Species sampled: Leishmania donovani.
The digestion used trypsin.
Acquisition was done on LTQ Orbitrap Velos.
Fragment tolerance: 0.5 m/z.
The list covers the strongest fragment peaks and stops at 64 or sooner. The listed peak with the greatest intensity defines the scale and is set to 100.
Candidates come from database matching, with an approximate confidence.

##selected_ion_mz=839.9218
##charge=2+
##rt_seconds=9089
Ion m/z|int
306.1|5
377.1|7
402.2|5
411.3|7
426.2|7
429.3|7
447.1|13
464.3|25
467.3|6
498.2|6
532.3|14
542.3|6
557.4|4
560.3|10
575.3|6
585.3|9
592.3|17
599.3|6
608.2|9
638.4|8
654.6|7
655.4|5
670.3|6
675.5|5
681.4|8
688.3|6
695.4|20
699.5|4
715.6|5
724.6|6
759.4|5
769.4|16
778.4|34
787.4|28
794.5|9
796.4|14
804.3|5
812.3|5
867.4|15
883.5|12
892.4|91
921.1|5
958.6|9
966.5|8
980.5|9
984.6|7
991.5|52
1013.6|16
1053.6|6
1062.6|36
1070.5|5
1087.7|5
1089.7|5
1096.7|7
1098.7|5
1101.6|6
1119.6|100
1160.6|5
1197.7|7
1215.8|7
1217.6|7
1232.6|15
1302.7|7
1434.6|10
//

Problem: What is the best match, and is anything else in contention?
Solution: LMSDIGAVNWQSAMR
Estimated confidence: probable
Also possible: none found

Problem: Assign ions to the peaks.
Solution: y2+ 306.1; y3+ 377.1; b4-H2O+ 429.3; b4+ or y7++ 447.1; y4+ 464.3; a5+ 532.3; b5-H2O+ 542.3; b5+ 560.3; y5-NH3+ 575.3; y5+ 592.3; b6-H2O+ 599.3; b7-H2O+ 670.3; b7+ 688.3; a8+ 759.4; b8-H2O+ 769.4; y6+ 778.4; b8+ 787.4; b9-H2O+ 883.5; y7+ 892.4; y8+ 991.5; y9+ 1062.6; b10-NH3+ 1070.5; b10+ 1087.7; y10-H2O+ 1101.6; y10+ 1119.6; b11-H2O+ 1197.7; y11+ 1232.6; b12+ 1302.7; y13+ 1434.6

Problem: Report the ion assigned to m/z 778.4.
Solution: The annotation at m/z 778.4 is y6+, which stands for the last 6 residues (WQSAMR), charge 1+.

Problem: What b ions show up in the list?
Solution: b5, b7, b8, b10 and b12.